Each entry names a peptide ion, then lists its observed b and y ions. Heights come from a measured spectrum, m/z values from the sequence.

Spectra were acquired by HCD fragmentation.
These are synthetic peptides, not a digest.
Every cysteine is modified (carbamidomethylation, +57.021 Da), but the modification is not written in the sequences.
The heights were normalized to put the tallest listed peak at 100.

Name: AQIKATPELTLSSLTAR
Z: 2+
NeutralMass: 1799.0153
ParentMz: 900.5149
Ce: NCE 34
peaks:
- [175.119, 11, "y1"]
- [200.103, 76, "b2"]
- [246.156, 2, "y2"]
- [313.187, 18, "b3"]
- [347.204, 2, "y3"]
- [441.282, 3, "b4"]
- [460.288, 1, "y4"]
- [512.319, 18, "b5"]
- [547.320, 3, "y5"]
- [594.335, 2, "y11²⁺"]
- [613.367, 10, "b6"]
- [634.352, 7, "y6"]
- [744.425, 11, "y14²⁺"]
- [747.436, 6, "y7"]
- [800.967, 3, "y15²⁺"]
- [848.484, 10, "y8"]
- [961.568, 12, "y9"]
- [1090.610, 6, "y10"]
- [1187.663, 100, "y11"]
- [1288.711, 38, "y12"]
- [1359.748, 52, "y13"]
- [1487.843, 20, "y14"]
- [1600.927, 4, "y15"]

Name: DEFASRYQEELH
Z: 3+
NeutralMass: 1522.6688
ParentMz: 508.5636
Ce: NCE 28
peaks:
- [156.077, 27, "y1"]
- [245.077, 34, "b2"]
- [269.161, 8, "y2"]
- [392.145, 5, "b3"]
- [398.203, 2, "y3"]
- [487.738, 2, "y7²⁺"]
- [527.246, 2, "y4"]
- [531.254, 26, "y8²⁺"]
- [566.773, 63, "y9²⁺"]
- [640.307, 100, "y10²⁺"]
- [704.828, 2, "y11²⁺"]

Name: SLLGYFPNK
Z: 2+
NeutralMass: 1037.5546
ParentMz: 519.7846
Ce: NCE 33
peaks:
- [147.113, 9, "y1"]
- [201.123, 56, "b2"]
- [261.156, 9, "y2"]
- [314.207, 3, "b3"]
- [358.208, 100, "y3"]
- [371.229, 3, "b4"]
- [419.727, 3, "y7²⁺"]
- [505.277, 27, "y4"]
- [668.340, 11, "y5"]
- [725.362, 67, "y6"]
- [838.446, 56, "y7"]